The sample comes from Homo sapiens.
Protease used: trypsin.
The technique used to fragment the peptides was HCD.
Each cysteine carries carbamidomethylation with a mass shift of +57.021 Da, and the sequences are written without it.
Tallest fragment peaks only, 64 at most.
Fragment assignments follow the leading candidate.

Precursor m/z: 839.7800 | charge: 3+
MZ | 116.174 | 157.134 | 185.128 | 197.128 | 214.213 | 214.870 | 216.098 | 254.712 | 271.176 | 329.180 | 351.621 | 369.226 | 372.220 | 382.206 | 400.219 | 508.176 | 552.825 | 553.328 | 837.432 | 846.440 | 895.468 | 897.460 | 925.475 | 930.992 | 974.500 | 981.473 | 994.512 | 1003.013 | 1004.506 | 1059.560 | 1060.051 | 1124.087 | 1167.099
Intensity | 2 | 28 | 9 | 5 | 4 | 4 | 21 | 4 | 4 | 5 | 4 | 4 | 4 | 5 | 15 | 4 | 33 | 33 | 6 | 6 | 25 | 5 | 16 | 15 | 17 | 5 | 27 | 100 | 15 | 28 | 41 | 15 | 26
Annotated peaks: 552.825: y8++, 895.468: y14++, 930.992: y15++ +A, 974.500: y16++ +S, 1003.013: y17++ +G, 1059.560: y18++ +L, 1167.099: y20++ +SQ, 185.128: b2 +AL, 400.219: b4 +SQ, 837.432: y13-NH3++, 994.512: y17-NH3++, 382.206: b4-H2O, 157.134: a2, 216.098: internal SQ, 329.180: internal LSQ, 553.328: y8++ isotope
Assignment: ALSQLGSAVEVNEDIPPRRYFR
Conf.: 0.90
Modifications: none | Molecular formula: C111H177N33O34 | Error: +1.8 ppm | Share of listed intensity explained: 74% | From protein: STAM-binding protein (STAMBP, O95630) | Location: 17-38 | Taxon: Homo sapiens | Precursor neutral mass: 2516.318 Da | Order not fixed by the main ion series: A1-L2, S3-Q4, V9-D14, I15-R22